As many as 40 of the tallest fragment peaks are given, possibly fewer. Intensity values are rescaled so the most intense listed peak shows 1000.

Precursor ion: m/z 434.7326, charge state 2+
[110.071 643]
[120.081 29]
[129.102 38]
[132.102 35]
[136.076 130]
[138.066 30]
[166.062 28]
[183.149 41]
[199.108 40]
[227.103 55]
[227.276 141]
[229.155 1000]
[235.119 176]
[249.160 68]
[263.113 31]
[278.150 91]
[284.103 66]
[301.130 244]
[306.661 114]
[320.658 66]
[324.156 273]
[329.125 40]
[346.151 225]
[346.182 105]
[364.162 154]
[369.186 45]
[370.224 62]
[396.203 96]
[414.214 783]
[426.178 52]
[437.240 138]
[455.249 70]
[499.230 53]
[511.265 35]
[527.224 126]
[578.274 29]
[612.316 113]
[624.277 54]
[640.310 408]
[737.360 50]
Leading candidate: IYHPEPL (0.75)
Observed mass: 867.451 Da
Matched peaks: 110.071 H immonium | 132.102 y1 | 136.076 Y immonium | 199.108 internal-PE-CO | 227.103 internal-PE | 229.155 y2 | 235.119 internal-HP | 249.160 a2 | 301.130 internal-YH | 320.658 b5++ | 324.156 internal-PEP | 346.151 internal-HPE-H2O | 364.162 internal-HPE | 369.186 b6++ | 396.203 b3-H2O | 414.214 b3 | 437.240 y4-H2O | 455.249 y4 | 511.265 b4 | 527.224 internal-YHPE | 612.316 a5 | 640.310 b5 | 737.360 b6

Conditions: Proteins were subjected to digestion with trypsin. Fragmented using HCD.